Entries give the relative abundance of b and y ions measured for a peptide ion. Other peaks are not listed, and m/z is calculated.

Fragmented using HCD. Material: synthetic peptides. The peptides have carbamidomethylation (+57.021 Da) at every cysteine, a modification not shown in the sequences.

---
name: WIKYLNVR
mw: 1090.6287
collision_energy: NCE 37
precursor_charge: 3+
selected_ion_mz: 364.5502
mzs: [664.378, 175.119, 388.230, 501.314, 274.187, 792.473, 396.740, 300.171]
intensities: [100, 60, 55, 52, 27, 16, 3, 2]
annotation: ["y5", "y1", "y3", "y4", "y2", "y6", "y6++", "b2"]

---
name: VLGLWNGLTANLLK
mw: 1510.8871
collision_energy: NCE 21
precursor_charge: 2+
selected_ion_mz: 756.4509
mzs: [943.557, 1129.636, 829.514, 147.113, 383.265, 1299.742, 270.181, 650.375, 569.345, 213.160, 659.409, 683.388, 260.197, 706.917, 558.361, 487.324, 772.493, 565.322, 740.409, 373.281]
intensities: [100, 98, 64, 61, 56, 54, 50, 48, 44, 43, 41, 35, 31, 25, 19, 18, 15, 12, 11, 9]
annotation: ["y9", "y10", "y8", "y1", "b4", "y12", "b3", "y12++", "b5", "b2", "y6", "b6", "y2", "y13++", "y5", "y4", "y7", "y10++", "b7", "y3"]

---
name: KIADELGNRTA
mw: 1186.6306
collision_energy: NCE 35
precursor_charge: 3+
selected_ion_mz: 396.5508
mzs: [518.268, 557.293, 461.247, 428.250, 313.223, 347.204, 631.352, 242.186, 191.103, 259.638, 316.180, 231.127, 499.275, 670.377, 279.150, 760.395, 421.224]
intensities: [100, 20, 17, 15, 6, 6, 5, 3, 2, 1, 1, 1, 1, 1, 1, 1, 1]
annotation: ["y5", "b5", "y4", "b4", "b3", "y3", "y6", "b2", "y2", "y5++", "y6++", "y4++", "b9++", "b6", "b5++", "y7", "b8++"]

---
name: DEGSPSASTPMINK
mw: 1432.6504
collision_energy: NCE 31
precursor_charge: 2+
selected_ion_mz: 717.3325
mzs: [1045.535, 523.271, 245.077, 302.098, 602.333, 948.482, 389.130, 790.413, 261.156, 861.450, 147.113, 1189.588, 703.381, 374.240, 566.787, 1132.567, 505.280, 644.252]
intensities: [100, 77, 52, 46, 44, 26, 24, 23, 21, 15, 11, 10, 8, 5, 5, 4, 4, 3]
annotation: ["y10", "y10++", "b2", "b3", "y5", "y9", "b4", "y7", "y2", "y8", "y1", "y12", "y6", "y3", "y11++", "y11", "y4", "b7"]

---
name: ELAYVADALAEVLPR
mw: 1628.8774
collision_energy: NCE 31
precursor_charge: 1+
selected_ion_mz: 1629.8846
mzs: [868.525, 484.324, 272.172, 833.404, 385.256, 946.488, 314.171, 576.303, 1017.525, 762.367, 684.404, 983.552, 477.234, 175.119, 613.367]
intensities: [100, 25, 18, 10, 8, 7, 6, 5, 5, 4, 3, 3, 3, 2, 2]
annotation: ["y8", "y4", "y2", "b8", "y3", "b9", "b3", "b5", "b10", "b7", "y6", "y9", "b4", "y1", "y5"]

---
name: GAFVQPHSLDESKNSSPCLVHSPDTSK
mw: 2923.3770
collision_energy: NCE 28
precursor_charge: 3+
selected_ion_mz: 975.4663
mzs: [276.134, 1211.569, 375.203, 547.272, 634.304, 771.363, 1240.599, 335.193, 620.803, 503.261, 870.432, 1181.559, 1094.513, 1268.591, 1327.631, 1528.706, 147.113, 1163.042, 872.420, 799.384, 234.145]
intensities: [100, 66, 63, 45, 41, 38, 36, 22, 22, 19, 15, 13, 13, 11, 11, 10, 9, 9, 9, 9, 7]
annotation: ["b3", "y22++", "b4", "y5", "y6", "y7", "y11", "y3", "y11++", "b5", "y8", "b11", "y20++", "b12", "y12", "y14", "y1", "y21++", "y16++", "b15++", "y2"]

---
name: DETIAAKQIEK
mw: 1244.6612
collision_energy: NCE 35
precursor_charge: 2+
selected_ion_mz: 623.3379
mzs: [147.113, 245.077, 787.467, 346.124, 716.430, 900.551, 276.155, 565.824, 389.239, 645.393, 517.298, 501.303, 450.779, 857.436, 1001.599, 394.237, 530.246, 459.209, 601.283]
intensities: [100, 79, 57, 56, 27, 16, 16, 15, 14, 13, 12, 12, 11, 10, 9, 6, 6, 5, 5]
annotation: ["y1", "b2", "y7", "b3", "y6", "y8", "y2", "y10++", "y3", "y5", "y4", "y9++", "y8++", "b8", "y9", "y7++", "b5", "b4", "b6"]

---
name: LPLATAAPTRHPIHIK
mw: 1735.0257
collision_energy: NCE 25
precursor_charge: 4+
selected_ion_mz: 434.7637
mzs: [541.654, 549.830, 706.910, 671.391, 211.144, 304.200, 147.113, 620.867, 471.609, 366.889, 585.349, 509.304, 447.930, 763.452, 260.197, 390.568]
intensities: [100, 69, 53, 41, 35, 32, 25, 23, 23, 21, 20, 18, 14, 13, 8, 6]
annotation: ["y15+++", "y9++", "y13++", "y12++", "b2", "y5++", "y1", "y11++", "y13+++", "y9+++", "y10++", "y14+++", "y12+++", "y14++", "y2", "y10+++"]

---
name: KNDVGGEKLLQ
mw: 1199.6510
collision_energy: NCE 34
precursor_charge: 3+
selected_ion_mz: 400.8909
mzs: [147.076, 358.172, 700.326, 471.256, 457.241, 828.421, 243.145, 260.160, 501.340, 527.798, 571.283, 744.425, 514.262, 257.635, 630.382, 687.404]
intensities: [100, 97, 35, 31, 31, 25, 17, 16, 13, 8, 7, 6, 6, 5, 5, 5]
annotation: ["y1", "b3", "b7", "b9++", "b4", "b8", "b2", "y2", "y4", "b10++", "b6", "y7", "b5", "b5++", "y5", "y6"]